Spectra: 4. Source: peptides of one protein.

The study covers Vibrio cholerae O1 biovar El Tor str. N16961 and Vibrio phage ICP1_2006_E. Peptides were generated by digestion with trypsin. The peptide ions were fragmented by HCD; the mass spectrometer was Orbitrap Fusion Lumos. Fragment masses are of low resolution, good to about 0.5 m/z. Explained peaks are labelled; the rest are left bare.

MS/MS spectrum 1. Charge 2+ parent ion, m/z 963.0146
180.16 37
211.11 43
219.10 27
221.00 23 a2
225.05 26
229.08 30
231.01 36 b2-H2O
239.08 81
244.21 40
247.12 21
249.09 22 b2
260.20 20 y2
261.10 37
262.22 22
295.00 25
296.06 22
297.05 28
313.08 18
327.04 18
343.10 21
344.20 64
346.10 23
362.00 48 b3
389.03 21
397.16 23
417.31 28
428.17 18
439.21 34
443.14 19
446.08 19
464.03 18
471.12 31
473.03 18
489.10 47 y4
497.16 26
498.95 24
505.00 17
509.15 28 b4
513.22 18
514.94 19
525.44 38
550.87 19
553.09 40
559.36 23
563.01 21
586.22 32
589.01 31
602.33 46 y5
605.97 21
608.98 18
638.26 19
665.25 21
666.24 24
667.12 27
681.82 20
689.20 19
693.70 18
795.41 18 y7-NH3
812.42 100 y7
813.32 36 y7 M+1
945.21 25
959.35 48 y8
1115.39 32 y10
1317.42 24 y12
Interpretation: FTLM[Oxidation]VDSGVFPLLDNIK (99%)

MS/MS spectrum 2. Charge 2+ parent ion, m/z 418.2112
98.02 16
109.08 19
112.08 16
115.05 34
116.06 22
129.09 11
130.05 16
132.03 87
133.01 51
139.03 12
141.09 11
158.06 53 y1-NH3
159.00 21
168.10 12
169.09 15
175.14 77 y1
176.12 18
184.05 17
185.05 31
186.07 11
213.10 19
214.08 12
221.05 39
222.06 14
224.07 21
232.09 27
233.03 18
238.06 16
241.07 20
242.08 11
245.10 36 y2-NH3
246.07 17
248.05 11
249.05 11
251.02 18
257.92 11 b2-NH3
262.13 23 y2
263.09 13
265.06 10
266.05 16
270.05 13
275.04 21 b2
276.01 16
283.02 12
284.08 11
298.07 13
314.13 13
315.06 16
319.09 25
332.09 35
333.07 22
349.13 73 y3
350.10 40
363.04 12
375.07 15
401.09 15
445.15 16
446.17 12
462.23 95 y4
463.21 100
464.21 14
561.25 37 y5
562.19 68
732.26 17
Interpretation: NC[Carbamidomethyl]VISSR (99%)

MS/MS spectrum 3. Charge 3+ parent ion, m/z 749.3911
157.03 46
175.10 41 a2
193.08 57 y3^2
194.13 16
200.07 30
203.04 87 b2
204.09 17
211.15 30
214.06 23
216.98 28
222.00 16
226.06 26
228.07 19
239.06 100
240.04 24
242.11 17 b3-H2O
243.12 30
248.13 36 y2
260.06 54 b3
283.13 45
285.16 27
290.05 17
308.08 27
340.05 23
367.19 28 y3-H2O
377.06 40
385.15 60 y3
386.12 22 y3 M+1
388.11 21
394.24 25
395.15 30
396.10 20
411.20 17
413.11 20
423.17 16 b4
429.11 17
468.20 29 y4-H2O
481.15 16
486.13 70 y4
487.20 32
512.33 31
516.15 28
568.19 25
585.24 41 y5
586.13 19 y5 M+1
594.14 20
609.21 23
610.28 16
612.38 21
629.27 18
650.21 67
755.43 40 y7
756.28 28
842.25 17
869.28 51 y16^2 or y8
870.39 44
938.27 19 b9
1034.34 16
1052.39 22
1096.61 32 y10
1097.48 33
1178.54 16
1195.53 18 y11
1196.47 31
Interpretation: SDGYSEGNKIVNINGLVTHTK (99%)

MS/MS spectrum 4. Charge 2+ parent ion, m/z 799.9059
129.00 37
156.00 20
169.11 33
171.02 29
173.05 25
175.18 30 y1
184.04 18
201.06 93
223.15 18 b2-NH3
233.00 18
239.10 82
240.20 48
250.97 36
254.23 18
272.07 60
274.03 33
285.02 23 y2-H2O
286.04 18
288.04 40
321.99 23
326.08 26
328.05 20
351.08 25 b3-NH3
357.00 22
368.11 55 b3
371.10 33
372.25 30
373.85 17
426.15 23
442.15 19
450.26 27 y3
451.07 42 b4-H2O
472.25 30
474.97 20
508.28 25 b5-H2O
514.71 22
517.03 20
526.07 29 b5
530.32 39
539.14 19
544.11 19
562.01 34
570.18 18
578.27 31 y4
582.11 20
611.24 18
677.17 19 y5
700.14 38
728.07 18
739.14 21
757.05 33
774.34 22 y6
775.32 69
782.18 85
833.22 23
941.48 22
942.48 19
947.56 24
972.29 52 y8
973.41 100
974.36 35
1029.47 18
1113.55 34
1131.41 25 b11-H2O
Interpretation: [Gln->pyro-Glu]-QQQTGTPTPVQFQR (99%)

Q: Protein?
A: Uncharacterized protein ORF78 (ORF78, F1D1A0, Vibrio phage).

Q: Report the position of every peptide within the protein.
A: SDGYSEGNKIVNINGLVTHTK (42-62), QQQTGTPTPVQFQR (66-79), FTLMVDSGVFPLLDNIK (91-107), NCVISSR (108-114).

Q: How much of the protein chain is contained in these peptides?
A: 59 of 204 amino acid residues (29%).